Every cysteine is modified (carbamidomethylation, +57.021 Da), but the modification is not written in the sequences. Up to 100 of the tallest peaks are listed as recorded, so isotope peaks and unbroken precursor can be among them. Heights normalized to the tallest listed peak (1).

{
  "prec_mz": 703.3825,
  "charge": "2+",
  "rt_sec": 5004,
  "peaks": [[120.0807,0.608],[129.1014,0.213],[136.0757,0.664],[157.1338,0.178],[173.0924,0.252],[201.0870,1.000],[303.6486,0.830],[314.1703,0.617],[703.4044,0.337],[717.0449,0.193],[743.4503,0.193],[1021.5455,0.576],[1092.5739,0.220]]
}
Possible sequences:
1) AELAYDIDGVVIK (high)
Modifications: none | Elemental formula: C64H104N14O21 | Backbone bonds with an ion: 3 of 12 | From protein: DNA ligase (ligA, Q8DT49) | Location: 266-278 | Taxon: Streptococcus mutans
Fragment annotation: 201.0870: b2; 136.0757: immonium Y; 314.1703: b3; 1021.5455: y9; 173.0924: a2; 1092.5739: y10; 129.1014: y1-H2O

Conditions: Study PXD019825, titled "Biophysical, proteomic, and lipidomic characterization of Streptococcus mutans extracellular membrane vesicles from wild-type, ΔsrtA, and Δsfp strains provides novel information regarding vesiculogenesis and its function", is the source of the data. Organism(s): Streptococcus mutans serotype C. Conditions of this sample: material: cytoplasmic membrane; medium: Terleckyj defined medium; genotype: sfp deletion. The sample was digested using trypsin. Acquisition instrument: Q Exactive HF.